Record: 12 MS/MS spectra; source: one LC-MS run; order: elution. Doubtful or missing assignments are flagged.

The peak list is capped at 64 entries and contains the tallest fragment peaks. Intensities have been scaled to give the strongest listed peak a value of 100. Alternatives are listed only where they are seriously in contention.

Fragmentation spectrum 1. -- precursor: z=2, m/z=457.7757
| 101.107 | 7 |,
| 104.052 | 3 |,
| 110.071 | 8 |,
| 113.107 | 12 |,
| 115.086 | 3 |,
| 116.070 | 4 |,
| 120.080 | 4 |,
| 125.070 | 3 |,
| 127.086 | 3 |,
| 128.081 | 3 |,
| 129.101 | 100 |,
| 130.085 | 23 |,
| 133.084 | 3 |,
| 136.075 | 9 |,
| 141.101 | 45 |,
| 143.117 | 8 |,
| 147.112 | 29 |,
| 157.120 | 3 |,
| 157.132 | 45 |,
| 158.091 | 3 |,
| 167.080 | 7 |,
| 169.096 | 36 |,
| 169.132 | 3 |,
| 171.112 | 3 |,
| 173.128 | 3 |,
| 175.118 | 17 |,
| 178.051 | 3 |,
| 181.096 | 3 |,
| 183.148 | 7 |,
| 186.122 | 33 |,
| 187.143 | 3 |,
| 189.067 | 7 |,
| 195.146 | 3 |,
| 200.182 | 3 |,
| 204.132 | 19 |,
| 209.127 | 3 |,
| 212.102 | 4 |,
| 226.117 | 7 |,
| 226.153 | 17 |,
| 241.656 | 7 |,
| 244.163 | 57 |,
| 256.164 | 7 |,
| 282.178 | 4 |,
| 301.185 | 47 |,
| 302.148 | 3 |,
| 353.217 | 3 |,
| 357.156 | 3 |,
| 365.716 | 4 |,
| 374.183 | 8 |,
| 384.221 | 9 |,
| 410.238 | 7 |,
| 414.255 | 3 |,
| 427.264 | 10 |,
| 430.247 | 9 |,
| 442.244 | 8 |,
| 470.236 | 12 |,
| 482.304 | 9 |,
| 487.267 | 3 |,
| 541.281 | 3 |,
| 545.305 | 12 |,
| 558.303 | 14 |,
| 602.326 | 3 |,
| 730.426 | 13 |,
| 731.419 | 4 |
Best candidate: AIK[Carbamidomethyl]GMLPK 0.70; or other 0.30
Neutral mass: 913.537 Da
Peak labels:
  101.107 Imm-K
  104.052 Imm-M
  129.101 y1-H2O
  130.085 y1-NH3
  147.112 y1
  157.132 a2
  226.153 y2-H2O
  244.163 y2
  302.148 GML internal
  353.217 b3-NH3
  365.716 y6++
  374.183 K[Carbamidomethyl]GM internal
  410.238 b4-NH3
  427.264 b4
  487.267 IK[Carbamidomethyl]GM internal
  541.281 b5-NH3
  545.305 y5
  558.303 b5
  730.426 y6

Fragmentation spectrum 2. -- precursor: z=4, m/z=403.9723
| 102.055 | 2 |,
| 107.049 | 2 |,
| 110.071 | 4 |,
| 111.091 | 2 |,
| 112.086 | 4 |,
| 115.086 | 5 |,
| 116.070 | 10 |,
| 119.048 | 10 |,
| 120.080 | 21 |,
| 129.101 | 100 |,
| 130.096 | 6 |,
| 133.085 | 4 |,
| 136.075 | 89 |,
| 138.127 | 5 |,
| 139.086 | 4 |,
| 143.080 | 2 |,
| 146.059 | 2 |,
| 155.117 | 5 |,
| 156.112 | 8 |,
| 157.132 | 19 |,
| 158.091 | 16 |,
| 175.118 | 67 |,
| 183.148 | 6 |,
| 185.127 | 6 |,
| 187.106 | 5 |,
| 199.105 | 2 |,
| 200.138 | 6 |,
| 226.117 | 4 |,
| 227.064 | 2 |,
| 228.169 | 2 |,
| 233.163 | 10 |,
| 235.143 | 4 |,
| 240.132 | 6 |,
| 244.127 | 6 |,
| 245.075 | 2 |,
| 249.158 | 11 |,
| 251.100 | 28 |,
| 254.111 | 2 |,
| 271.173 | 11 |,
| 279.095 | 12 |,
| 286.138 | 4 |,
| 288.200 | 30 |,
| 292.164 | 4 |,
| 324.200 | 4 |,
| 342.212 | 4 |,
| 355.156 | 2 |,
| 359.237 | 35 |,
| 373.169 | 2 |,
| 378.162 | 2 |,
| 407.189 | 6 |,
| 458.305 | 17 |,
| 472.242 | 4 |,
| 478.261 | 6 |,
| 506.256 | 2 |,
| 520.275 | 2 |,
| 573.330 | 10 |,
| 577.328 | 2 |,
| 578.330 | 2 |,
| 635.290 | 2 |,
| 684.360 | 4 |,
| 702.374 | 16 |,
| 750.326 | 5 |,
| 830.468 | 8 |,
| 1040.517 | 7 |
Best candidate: LYKDYVKEDVAIR with an M+1 precursor 0.99
PTMs: none | Backbone bonds with an ion: 8 of 12 | Neutral mass: 1611.860 Da (M+1 peak)
Peak labels:
  102.055 Imm-E
  112.086 Imm-R-NH3
  136.075 Imm-Y
  157.132 AI-CO internal
  158.091 y1-NH3
  175.118 y1
  185.127 AI internal
  227.064 ED-H2O internal
  228.169 VK internal
  244.127 KD internal
  245.075 ED internal
  249.158 a2
  251.100 DY-CO internal
  271.173 y2-NH3
  279.095 DY internal
  286.138 DVA internal
  288.200 y2
  292.164 YK internal
  342.212 y3-NH3
  355.156 KED-H2O internal
  359.237 y3
  373.169 KED internal
  378.162 DYV internal
  407.189 YKD internal
  458.305 y4
  506.256 KDYV internal
  520.275 b4
  573.330 y5
  684.360 y6-H2O
  702.374 y6
  830.468 y7

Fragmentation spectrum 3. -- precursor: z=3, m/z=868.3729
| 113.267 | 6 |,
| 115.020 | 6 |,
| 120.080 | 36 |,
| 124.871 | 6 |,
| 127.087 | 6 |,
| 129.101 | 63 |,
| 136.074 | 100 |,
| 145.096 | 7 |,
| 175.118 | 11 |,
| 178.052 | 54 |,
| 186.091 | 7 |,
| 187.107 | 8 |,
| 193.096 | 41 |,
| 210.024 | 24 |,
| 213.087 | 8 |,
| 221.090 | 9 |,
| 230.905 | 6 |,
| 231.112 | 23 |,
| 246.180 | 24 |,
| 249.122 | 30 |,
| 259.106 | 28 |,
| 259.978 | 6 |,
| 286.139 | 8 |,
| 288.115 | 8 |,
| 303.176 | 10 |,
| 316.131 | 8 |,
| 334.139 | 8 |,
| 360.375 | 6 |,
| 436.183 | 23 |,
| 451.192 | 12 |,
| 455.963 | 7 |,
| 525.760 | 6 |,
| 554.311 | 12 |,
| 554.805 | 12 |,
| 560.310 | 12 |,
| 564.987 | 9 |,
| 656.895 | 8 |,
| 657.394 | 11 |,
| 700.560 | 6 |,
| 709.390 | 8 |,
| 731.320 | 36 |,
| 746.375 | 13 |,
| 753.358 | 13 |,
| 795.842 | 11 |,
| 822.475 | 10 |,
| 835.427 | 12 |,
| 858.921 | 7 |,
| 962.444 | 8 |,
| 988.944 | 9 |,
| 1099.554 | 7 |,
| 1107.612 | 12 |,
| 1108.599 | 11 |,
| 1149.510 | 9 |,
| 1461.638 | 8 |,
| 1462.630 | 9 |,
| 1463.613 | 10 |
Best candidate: EFGYETADVEPTDGETDADKEQR with an M+1 precursor 0.90
PTMs: none | Backbone bonds with an ion: 8 of 22 | Neutral mass: 2602.097 Da (M+1 peak)
Peak labels:
  120.080 Imm-F
  136.074 Imm-Y
  175.118 y1
  249.122 a2
  259.106 b2-H2O
  286.139 ADV internal
  303.176 y2
  316.131 b3-H2O
  334.139 b3
  560.310 y4
  731.320 y13++
  746.375 y6
  795.842 y14++
  962.444 y8
  1461.638 y13
  1462.630 y13 13C

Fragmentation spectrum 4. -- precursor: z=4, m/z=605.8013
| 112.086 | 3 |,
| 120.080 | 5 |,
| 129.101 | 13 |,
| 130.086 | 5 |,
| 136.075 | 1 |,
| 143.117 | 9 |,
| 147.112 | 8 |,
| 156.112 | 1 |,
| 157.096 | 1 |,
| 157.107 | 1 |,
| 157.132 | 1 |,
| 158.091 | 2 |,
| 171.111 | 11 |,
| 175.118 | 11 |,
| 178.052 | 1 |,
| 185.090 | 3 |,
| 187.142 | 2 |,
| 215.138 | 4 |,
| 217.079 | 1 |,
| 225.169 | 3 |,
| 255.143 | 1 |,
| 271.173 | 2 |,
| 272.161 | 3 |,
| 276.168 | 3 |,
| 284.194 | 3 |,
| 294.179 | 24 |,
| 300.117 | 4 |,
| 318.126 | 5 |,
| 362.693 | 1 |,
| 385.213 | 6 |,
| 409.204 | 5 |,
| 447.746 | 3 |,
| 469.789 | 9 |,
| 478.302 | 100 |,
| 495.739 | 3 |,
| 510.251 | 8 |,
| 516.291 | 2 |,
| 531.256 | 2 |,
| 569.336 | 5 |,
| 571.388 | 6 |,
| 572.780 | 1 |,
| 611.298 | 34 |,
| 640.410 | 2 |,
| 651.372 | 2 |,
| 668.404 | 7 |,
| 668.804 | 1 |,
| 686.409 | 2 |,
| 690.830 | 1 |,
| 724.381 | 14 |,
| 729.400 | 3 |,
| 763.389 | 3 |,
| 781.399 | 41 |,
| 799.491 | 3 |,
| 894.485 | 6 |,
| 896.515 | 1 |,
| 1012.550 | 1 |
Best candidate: QRRQEYEAM[Oxidation]QAPSVGGVMLPR with an M+1 precursor 0.90
PTMs: oxidation on M9 | Backbone bonds with an ion: 7 of 20 | Neutral mass: 2419.176 Da (M+1 peak)
Peak labels:
  112.086 Imm-R-NH3
  136.075 Imm-Y
  157.107 y1-H2O
  158.091 y1-NH3
  175.118 y1
  255.143 y2-NH3
  495.739 b7++
  516.291 y4
  531.256 b8++
  668.804 b10++
  729.400 y7
  1012.550 y10

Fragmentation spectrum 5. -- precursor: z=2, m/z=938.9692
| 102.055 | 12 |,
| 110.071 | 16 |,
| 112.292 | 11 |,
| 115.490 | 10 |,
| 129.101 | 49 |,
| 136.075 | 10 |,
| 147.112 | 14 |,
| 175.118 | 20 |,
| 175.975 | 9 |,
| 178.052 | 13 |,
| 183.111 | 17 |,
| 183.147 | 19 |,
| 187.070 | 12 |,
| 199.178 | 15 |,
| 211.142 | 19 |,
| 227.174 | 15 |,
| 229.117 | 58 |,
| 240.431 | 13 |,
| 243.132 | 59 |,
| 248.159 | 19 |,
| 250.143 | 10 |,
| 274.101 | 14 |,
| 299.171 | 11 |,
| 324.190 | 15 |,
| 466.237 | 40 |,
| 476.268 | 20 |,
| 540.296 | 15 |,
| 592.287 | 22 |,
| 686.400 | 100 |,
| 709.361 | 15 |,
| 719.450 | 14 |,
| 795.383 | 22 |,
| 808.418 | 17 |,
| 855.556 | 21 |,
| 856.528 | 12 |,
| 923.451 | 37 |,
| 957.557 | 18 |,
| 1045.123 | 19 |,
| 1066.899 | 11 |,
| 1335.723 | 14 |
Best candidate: LSDAEGAGSMTGLPIVETK with an M+1 precursor 0.90
PTMs: none | Backbone bonds with an ion: 5 of 18 | Neutral mass: 1875.924 Da (M+1 peak)
Peak labels:
  102.055 Imm-E
  129.101 y1-H2O
  147.112 y1
  183.111 b2-H2O
  248.159 y2
  274.101 SDA internal
  476.268 y4
  540.296 PIVET internal
  686.400 y6
  957.557 y9

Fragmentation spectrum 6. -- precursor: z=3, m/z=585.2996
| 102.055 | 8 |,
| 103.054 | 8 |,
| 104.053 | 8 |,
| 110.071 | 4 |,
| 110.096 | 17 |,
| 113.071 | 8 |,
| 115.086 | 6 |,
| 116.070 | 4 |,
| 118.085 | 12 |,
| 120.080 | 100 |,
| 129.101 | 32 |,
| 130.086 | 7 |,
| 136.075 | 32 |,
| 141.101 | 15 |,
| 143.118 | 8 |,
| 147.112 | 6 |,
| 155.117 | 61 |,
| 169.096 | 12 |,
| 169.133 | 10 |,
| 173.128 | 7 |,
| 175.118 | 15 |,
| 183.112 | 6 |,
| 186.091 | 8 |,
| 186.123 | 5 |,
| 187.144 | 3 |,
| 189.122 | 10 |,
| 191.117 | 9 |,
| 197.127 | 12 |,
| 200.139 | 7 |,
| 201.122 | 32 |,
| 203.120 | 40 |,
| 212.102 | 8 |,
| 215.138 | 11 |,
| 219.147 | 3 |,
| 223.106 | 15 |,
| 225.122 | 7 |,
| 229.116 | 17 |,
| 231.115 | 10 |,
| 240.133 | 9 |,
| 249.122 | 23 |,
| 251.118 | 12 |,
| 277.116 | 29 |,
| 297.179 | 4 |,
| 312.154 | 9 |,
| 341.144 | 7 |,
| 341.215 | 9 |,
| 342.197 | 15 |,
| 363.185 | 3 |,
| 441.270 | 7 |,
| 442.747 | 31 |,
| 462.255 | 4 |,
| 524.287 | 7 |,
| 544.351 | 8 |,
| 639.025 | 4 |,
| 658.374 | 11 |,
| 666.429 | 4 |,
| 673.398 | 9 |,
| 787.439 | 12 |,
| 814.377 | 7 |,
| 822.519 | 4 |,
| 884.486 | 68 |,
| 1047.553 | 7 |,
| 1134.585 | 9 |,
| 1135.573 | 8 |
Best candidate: VMFELSYPNEK[Carbamidomethyl]IAR 0.70; or other 0.30
Neutral mass: 1752.877 Da
Peak labels:
  102.055 Imm-E
  104.053 Imm-M
  120.080 Imm-F
  136.075 Imm-Y
  175.118 y1
  203.120 a2
  231.115 b2
  341.144 PNE internal
  442.747 y7++
  524.287 y8++
  544.351 y4
  673.398 y5
  787.439 y6
  884.486 y7
  1047.553 y8
  1134.585 y9

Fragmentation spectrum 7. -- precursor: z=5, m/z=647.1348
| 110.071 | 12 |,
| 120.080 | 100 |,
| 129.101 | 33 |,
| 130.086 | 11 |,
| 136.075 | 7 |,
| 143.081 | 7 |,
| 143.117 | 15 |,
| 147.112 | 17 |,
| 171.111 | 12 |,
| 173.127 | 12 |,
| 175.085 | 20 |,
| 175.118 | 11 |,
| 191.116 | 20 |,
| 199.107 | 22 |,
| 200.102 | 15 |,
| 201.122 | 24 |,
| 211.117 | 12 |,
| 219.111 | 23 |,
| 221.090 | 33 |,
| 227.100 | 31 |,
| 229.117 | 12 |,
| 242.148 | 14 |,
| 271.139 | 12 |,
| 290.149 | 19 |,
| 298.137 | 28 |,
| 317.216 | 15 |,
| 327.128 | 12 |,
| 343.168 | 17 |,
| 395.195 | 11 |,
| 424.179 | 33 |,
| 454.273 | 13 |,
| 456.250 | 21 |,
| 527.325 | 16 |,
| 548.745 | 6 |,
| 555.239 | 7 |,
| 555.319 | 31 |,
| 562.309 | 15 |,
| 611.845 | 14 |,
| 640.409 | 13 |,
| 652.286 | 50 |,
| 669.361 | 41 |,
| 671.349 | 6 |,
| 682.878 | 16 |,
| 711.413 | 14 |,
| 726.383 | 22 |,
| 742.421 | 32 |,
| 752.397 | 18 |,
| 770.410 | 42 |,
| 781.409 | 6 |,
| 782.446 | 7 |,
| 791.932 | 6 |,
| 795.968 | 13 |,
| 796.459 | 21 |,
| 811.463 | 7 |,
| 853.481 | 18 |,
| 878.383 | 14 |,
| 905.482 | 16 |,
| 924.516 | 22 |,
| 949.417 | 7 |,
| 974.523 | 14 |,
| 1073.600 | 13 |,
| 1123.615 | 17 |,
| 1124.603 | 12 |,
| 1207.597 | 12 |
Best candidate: ARDLVNTPPNDLDPEAFAAVAQAAAKEHGIK with an M+2 precursor 0.95; or ARDLVNTPPN[Deamidated]DLDPEAFAAVAQAAAKEHGIK with an M+1 precursor 0.05
PTMs: none | Backbone bonds with an ion: 16 of 30 | Neutral mass: 3230.638 Da (M+2 peak)
Peak labels under the best match:
  110.071 Imm-H
  120.080 Imm-F
  129.101 y1-H2O
  130.086 y1-NH3
  143.081 AA internal
  143.117 AV-CO internal
  147.112 y1
  171.111 AV internal
  191.116 AF-CO internal
  199.107 TP internal
  200.102 AQ internal
  201.122 DL-CO internal
  211.117 b2-NH3
  219.111 AF internal
  227.100 PE internal
  229.117 DL internal
  242.148 AAV internal
  271.139 AQA internal
  290.149 AFA internal
  298.137 PEA internal
  317.216 y3
  327.128 PND internal
  343.168 b3
  424.179 PPND internal
  454.273 y4
  456.250 b4
  527.325 a5
  555.239 PNDLD internal
  555.319 b5
  562.309 y11++
  611.845 y12++
  652.286 PPNDLD internal
  669.361 b6
  682.878 y14++
  711.413 y6
  752.397 b7-H2O
  770.410 b7
  782.446 y7
  791.932 y16++
  853.481 y8
  924.516 y9
  1123.615 y11

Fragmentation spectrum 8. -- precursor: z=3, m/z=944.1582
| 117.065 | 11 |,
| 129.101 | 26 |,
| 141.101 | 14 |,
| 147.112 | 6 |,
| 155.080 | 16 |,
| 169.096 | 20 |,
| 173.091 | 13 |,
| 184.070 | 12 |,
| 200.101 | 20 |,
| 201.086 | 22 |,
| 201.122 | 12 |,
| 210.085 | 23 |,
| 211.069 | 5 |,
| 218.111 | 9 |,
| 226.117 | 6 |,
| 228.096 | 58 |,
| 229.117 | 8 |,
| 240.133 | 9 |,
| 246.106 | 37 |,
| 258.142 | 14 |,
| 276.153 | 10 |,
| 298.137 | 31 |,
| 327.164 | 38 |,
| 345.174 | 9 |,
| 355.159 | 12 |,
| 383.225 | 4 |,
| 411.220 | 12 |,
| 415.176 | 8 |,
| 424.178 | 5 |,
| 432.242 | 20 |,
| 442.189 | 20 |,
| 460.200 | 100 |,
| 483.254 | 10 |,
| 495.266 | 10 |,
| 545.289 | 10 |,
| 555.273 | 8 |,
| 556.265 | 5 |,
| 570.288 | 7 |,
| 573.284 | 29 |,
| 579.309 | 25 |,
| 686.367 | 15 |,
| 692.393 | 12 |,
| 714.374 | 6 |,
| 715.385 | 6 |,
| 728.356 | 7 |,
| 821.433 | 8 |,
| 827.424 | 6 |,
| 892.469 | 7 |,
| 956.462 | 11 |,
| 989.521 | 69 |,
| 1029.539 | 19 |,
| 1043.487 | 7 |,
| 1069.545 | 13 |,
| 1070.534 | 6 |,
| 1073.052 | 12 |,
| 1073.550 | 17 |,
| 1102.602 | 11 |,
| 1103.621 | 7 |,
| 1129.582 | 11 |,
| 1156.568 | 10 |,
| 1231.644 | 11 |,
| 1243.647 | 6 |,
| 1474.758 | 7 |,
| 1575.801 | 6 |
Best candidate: [Carbamidomethyl]-STVDILSPAGEKTGSVELPAEIFGVEK 0.75; or other 0.25
Neutral mass: 2829.453 Da
Peak labels:
  117.065 a1
  129.101 y1-H2O
  141.101 PA-CO internal
  147.112 y1
  169.096 PA internal
  173.091 AE-CO internal
  201.086 AE internal
  201.122 TV internal
  218.111 a2
  226.117 PAG internal
  228.096 b2-H2O
  229.117 DI internal
  246.106 b2
  258.142 y2-H2O
  276.153 y2
  298.137 PAE internal
  327.164 b3-H2O
  345.174 b3
  355.159 PAGE internal
  411.220 y7++
  432.242 y4
  442.189 b4-H2O
  460.200 b4
  483.254 PAGEK internal
  495.266 y9++
  545.289 a5
  555.273 b5-H2O
  573.284 b5
  579.309 y5
  686.367 b6
  692.393 y6
  821.433 y7
  892.469 y8
  989.521 y9
  1029.539 y20++
  1073.052 y21++
  1073.550 y21++ 13C
  1102.602 y10
  1129.582 y22++
  1231.644 y11
  1243.647 y24++
  1474.758 y14
  1575.801 y15

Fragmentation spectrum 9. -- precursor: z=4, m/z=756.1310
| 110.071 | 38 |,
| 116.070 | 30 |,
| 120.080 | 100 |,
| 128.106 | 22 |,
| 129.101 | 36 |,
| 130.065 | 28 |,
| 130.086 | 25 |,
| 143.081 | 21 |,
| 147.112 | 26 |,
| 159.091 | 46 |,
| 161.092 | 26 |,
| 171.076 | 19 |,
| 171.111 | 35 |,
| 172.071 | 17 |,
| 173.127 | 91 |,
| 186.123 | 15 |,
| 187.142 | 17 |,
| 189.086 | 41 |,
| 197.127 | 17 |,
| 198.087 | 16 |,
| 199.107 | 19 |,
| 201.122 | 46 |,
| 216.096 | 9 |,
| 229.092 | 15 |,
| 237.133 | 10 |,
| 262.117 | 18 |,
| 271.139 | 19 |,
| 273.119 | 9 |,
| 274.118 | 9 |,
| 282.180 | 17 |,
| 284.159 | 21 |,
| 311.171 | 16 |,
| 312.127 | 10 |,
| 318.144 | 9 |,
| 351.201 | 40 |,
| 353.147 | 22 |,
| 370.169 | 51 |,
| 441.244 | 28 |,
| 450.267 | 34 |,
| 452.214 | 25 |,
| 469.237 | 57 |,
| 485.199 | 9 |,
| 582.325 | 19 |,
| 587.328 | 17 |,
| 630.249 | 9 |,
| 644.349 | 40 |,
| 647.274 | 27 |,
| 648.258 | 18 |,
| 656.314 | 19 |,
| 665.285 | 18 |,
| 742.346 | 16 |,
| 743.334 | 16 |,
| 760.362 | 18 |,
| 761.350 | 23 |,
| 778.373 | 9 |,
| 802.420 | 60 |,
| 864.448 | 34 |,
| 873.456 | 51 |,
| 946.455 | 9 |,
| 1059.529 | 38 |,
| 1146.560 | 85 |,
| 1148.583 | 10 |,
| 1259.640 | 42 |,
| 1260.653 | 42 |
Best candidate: STFNNTIVSITDPTGNVISWASAGHVGFK with an M+1 precursor 0.99
PTMs: none | Backbone bonds with an ion: 14 of 28 | Neutral mass: 3020.495 Da (M+1 peak)
Peak labels:
  110.071 Imm-H
  120.080 Imm-F
  129.101 y1-H2O
  130.086 y1-NH3
  147.112 y1
  159.091 Imm-W
  161.092 a2
  171.076 b2-H2O
  171.111 PT-CO internal
  172.071 GN internal
  173.127 SI-CO internal
  189.086 b2
  198.087 NT-H2O internal
  199.107 PT internal
  201.122 SI internal
  216.096 NT internal
  229.092 NN internal
  237.133 HV internal
  262.117 FN internal
  271.139 GNV internal
  273.119 TGN internal
  274.118 SW internal
  318.144 b3-H2O
  351.201 y3
  370.169 PTGN internal
  450.267 y4
  469.237 PTGNV internal
  582.325 PTGNVI internal
  587.328 y5
  644.349 y6
  647.274 b6-H2O
  648.258 b6-NH3
  665.285 b6
  760.362 b7-H2O
  761.350 b7-NH3
  778.373 b7
  802.420 y8
  864.448 y17++
  873.456 y9
  946.455 b9-H2O
  1059.529 y10
  1146.560 y11
  1259.640 y12
  1260.653 y12 13C

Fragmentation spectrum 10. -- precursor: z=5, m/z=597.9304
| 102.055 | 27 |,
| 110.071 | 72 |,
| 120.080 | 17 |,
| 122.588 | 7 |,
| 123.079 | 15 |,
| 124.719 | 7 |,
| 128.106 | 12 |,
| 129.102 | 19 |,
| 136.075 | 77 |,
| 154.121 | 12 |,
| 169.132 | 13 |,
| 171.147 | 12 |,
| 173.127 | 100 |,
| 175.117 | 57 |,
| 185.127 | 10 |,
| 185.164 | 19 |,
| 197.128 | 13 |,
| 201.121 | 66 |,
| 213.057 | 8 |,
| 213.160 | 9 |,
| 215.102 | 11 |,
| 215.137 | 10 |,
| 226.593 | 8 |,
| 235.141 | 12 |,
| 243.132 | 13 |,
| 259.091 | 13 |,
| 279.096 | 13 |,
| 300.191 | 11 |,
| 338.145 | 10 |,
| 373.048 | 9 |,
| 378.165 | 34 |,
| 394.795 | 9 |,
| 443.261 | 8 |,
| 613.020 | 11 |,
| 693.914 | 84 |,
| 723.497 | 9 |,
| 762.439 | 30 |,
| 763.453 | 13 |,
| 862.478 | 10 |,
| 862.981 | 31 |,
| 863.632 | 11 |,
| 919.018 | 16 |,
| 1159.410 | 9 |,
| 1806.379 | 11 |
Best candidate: TVVYDVLEEVIAEHPVLLNRAPTLHR with an M+2 precursor 0.90
PTMs: none | Backbone bonds with an ion: 7 of 25 | Neutral mass: 2984.616 Da (M+2 peak)
Peak labels:
  102.055 Imm-E
  110.071 Imm-H
  136.075 Imm-Y
  169.132 PV-CO internal
  173.127 a2
  175.117 y1
  185.127 IA internal
  197.128 PV internal
  201.121 b2
  215.102 DV internal
  215.137 TL internal
  243.132 LE internal
  259.091 EE internal
  279.096 YD internal
  300.191 b3
  338.145 AEH internal
  378.165 VYD internal
  613.020 y16+++
  693.914 y12++
  762.439 y13++
  862.478 y15++
  862.981 y15++ 13C
  919.018 y16++

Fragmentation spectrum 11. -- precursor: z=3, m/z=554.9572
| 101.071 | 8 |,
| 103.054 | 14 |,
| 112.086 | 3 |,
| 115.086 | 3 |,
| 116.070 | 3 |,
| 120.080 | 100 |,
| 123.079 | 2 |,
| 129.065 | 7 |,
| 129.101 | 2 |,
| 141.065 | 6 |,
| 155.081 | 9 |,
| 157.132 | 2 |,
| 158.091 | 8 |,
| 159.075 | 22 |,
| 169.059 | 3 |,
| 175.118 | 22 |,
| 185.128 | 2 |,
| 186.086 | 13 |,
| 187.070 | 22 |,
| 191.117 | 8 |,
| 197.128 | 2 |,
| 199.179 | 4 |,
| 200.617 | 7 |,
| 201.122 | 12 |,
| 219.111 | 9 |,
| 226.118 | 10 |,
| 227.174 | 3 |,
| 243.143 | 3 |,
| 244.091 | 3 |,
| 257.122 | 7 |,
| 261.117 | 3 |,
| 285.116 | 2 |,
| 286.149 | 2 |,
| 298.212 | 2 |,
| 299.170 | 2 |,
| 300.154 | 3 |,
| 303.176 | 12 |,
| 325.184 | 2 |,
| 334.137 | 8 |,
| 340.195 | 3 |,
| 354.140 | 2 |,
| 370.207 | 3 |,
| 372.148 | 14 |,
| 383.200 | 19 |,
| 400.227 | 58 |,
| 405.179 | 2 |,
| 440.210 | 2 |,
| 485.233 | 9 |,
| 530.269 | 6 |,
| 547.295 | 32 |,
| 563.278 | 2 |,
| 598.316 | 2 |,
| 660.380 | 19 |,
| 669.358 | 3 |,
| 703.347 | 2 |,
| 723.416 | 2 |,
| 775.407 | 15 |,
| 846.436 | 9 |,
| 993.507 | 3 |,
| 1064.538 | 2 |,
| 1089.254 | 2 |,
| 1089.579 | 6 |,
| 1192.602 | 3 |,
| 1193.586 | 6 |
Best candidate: DAGQILAFADIFPGAR with an M+1 precursor 0.99
PTMs: none | Backbone bonds with an ion: 13 of 15 | Neutral mass: 1661.850 Da (M+1 peak)
Peak labels:
  101.071 Imm-Q
  112.086 Imm-R-NH3
  120.080 Imm-F
  129.065 AG internal
  155.081 PG internal
  157.132 LA-CO internal
  158.091 y1-NH3
  159.075 a2
  169.059 b2-H2O
  175.118 y1
  185.128 LA internal
  186.086 GQ internal
  187.070 b2
  191.117 AF-CO internal
  199.179 IL-CO internal
  200.617 y4++
  219.111 AF internal
  226.118 PGA internal
  227.174 IL internal
  244.091 b3
  257.122 AGQ internal
  286.149 y3-NH3
  298.212 ILA internal
  299.170 GQI internal
  300.154 ADI internal
  303.176 y3
  334.137 FAD internal
  354.140 b4-H2O
  370.207 AGQI internal
  372.148 b4
  383.200 y4-NH3
  400.227 y4
  485.233 b5
  530.269 y5-NH3
  547.295 y5
  598.316 b6
  660.380 y6
  669.358 b7
  775.407 y7
  846.436 y8
  993.507 y9
  1064.538 y10

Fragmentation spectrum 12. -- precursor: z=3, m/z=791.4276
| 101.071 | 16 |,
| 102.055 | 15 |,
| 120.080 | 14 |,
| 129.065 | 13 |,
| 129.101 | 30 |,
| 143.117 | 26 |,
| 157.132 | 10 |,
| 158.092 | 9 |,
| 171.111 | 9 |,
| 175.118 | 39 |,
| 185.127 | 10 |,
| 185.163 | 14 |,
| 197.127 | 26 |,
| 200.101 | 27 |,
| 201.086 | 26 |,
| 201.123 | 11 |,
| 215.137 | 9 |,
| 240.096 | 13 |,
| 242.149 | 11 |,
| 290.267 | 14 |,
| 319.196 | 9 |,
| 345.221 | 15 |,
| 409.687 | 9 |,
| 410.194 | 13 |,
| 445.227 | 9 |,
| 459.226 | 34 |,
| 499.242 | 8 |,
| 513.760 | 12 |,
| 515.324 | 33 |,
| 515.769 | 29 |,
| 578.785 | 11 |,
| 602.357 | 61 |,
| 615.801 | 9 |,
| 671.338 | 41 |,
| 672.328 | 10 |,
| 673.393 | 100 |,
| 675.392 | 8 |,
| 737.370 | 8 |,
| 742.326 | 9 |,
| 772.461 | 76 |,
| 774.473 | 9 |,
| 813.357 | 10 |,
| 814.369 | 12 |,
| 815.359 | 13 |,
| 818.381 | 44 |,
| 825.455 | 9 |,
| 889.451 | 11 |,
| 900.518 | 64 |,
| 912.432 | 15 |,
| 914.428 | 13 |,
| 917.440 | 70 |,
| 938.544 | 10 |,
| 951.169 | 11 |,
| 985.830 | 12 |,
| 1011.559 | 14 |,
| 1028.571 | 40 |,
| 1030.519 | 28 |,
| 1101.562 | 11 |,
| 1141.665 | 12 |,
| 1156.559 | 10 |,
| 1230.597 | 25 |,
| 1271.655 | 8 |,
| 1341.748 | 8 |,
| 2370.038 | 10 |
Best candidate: RGTGLEGM[Oxidation]VLAELQQVASGLGIR with an M+1 precursor 0.99
PTMs: oxidation on M8 | Backbone bonds with an ion: 15 of 22 | Neutral mass: 2371.261 Da (M+1 peak)
Peak labels:
  101.071 Imm-Q
  102.055 Imm-E
  143.117 GL-CO internal
  157.132 LA-CO internal
  158.092 b3++
  171.111 GL internal
  175.118 y1
  185.127 LA internal
  201.086 AE internal
  242.149 LQ internal
  345.221 y3
  409.687 b8++
  459.226 b9++
  515.324 y5
  515.769 b10++
  602.357 y6
  615.801 b12++
  671.338 b7
  673.393 y7
  772.461 y8
  818.381 b8
  889.451 a9
  900.518 y9
  917.440 b9
  1011.559 y10-NH3
  1028.571 y10
  1030.519 b10
  1101.562 b11
  1141.665 y11
  1230.597 b12
  1341.748 y13

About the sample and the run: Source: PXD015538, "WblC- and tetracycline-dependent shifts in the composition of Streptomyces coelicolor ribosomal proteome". The sample was sourced from Streptomyces coelicolor A3(2). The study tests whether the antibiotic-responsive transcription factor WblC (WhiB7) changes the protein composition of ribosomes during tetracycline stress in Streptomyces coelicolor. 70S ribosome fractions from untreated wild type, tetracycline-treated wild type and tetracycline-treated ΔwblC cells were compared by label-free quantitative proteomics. Experimental condition: strain: A3(2); material: 70S ribosome fraction; genotype: wblC deletion mutant; treatment: tetracycline; dose: 0.25 µg/ml; time: 2 h. Proteins were subjected to digestion with trypsin. The fragmentation method was HCD, and the measurements were made on Q Exactive.